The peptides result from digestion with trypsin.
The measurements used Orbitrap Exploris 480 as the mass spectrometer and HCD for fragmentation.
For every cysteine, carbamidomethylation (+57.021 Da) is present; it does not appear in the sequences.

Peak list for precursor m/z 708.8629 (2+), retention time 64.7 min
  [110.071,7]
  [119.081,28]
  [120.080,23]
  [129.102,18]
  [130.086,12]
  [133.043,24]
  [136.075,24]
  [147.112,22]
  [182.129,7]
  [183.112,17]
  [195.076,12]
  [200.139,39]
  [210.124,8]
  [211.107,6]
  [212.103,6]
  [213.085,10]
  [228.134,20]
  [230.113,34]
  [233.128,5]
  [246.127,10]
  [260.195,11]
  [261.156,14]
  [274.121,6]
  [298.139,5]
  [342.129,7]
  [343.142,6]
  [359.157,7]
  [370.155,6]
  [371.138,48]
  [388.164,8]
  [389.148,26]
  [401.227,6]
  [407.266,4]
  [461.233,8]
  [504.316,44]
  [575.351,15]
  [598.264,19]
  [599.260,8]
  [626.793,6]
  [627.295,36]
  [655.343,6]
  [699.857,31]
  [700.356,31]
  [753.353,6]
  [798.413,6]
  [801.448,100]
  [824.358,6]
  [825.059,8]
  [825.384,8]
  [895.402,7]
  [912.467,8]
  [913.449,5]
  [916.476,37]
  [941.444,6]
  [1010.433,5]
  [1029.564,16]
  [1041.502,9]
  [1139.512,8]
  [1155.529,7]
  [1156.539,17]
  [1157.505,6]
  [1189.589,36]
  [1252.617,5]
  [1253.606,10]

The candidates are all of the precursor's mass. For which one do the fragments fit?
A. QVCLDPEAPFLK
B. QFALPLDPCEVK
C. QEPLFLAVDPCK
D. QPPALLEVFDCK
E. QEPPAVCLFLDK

Answer: A

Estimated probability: 99%
Fragment annotation:
* 147.112 = y1
* 260.195 = y2
* 407.266 = y3
* 504.316 = y4
* 575.351 = y5
* 801.448 = y7
* 401.227 = y7^2
* 916.476 = y8
* 1029.564 = y9
* 1189.589 = y10
* 228.134 = b2
* 388.164 = b3
* 129.102 = y1-H2O
* 130.086 = y1-NH3
* 210.124 = b2-H2O
* 211.107 = b2-NH3
* 370.155 = b3-H2O
* 371.138 = b3-NH3
* 598.264 = b5-H2O
* 824.358 = b7-H2O
* 895.402 = b8-H2O
* 1139.512 = b10-H2O
* 200.139 = a2
* 699.857 = prec-H2O^2
* 213.085 = DP internal
* 246.127 = CL-CO internal
* 274.121 = CL internal
* 298.139 = PEA internal
* 342.129 = DPE internal
* 389.148 = CLD internal
* 655.343 = PEAPFL internal
* 120.080 = Imm-F
* 133.043 = Imm-C(cam)
* 700.356 = prec-H2O^2 isotope